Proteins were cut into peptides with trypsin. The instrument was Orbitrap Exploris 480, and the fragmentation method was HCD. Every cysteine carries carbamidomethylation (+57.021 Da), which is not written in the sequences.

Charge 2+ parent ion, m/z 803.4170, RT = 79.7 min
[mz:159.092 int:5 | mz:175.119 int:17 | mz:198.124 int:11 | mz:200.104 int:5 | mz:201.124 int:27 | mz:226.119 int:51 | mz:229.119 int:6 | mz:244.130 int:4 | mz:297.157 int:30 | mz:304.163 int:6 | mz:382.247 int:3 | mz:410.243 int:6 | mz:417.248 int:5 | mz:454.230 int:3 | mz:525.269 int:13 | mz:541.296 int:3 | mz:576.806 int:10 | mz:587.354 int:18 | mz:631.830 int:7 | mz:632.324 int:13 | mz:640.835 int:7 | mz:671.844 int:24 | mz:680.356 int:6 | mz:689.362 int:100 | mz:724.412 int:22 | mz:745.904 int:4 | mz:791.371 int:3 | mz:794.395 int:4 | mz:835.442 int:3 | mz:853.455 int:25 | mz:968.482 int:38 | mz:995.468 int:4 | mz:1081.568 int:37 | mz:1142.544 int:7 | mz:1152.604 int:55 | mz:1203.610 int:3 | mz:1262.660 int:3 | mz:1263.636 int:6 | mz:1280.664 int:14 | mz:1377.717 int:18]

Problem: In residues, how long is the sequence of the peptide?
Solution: The peptide has 14 residues.

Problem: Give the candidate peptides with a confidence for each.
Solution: DLPQALDEHGLIER
ID confidence: 0.99

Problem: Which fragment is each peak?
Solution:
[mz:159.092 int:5 [?] | mz:175.119 int:17 [y1] | mz:198.124 int:11 [PQ-CO internal] | mz:200.104 int:5 [QA internal] | mz:201.124 int:27 [a2] | mz:226.119 int:51 [PQ internal] | mz:229.119 int:6 [b2] | mz:244.130 int:4 [?] | mz:297.157 int:30 [PQA internal] | mz:304.163 int:6 [y2] | mz:382.247 int:3 [?] | mz:410.243 int:6 [LPQA internal] | mz:417.248 int:5 [y3] | mz:454.230 int:3 [b4] | mz:525.269 int:13 [b5] | mz:541.296 int:3 [?] | mz:576.806 int:10 [y10++] | mz:587.354 int:18 [y5] | mz:631.830 int:7 [y11-H2O++] | mz:632.324 int:13 [y11-NH3++] | mz:640.835 int:7 [y11++] | mz:671.844 int:24 [?] | mz:680.356 int:6 [y12-H2O++] | mz:689.362 int:100 [y12++] | mz:724.412 int:22 [y6] | mz:745.904 int:4 [y13++] | mz:791.371 int:3 [?] | mz:794.395 int:4 [?] | mz:835.442 int:3 [y7-H2O] | mz:853.455 int:25 [y7] | mz:968.482 int:38 [y8] | mz:995.468 int:4 [?] | mz:1081.568 int:37 [y9] | mz:1142.544 int:7 [?] | mz:1152.604 int:55 [y10] | mz:1203.610 int:3 [?] | mz:1262.660 int:3 [y11-H2O] | mz:1263.636 int:6 [y11-NH3] | mz:1280.664 int:14 [y11] | mz:1377.717 int:18 [y12]]

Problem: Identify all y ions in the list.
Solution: y1, y2, y3, y5, y6, y7, y8, y9, y10, y11, y12 and y13.

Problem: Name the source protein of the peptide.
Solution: Uncharacterized protein (692858, A0A8R2G9S0), residues 133 to 146.